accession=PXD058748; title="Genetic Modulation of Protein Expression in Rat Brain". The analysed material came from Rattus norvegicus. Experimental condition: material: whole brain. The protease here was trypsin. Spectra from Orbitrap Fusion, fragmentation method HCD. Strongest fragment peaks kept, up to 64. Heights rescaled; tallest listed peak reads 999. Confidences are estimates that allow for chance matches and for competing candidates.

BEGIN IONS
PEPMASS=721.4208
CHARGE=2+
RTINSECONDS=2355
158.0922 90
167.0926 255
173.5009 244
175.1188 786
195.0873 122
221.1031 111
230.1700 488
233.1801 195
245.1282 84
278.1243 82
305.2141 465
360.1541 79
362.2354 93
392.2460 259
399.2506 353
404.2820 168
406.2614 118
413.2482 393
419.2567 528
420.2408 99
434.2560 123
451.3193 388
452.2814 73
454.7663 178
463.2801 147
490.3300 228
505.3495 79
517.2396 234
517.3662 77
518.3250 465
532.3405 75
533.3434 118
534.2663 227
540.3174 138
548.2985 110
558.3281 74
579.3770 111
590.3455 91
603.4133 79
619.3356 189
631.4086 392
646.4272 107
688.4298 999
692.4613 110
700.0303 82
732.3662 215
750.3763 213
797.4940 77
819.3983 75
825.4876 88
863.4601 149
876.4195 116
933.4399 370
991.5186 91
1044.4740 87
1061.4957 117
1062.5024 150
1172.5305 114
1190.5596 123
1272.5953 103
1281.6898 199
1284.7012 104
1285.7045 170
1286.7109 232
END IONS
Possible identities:
- [+304.2071]-ENAMLQK[+304.2071] (0.90)
Modifications: a TMTpro tag on the N-terminus and a TMTpro tag on K7
Explained intensity: 18%
Backbone bonds with an ion: 6 of 6
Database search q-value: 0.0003
Protein: Kinesin-like protein KIF21B (Kif21b, F1M5N7)
Protein positions: 424-430
Species: Rattus norvegicus
Observed mass: 1440.827 Da
Order not shown by the fragments: none
Interpreted peaks: 305.2141: whole tag, 406.2614: a1, 434.2560: b1, 451.3193: y1, 548.2985: b2, 579.3770: y2, 619.3356: b3, 692.4613: y3, 732.3662: b4-H2O, 750.3763: b4, 863.4601: b5, 991.5186: b6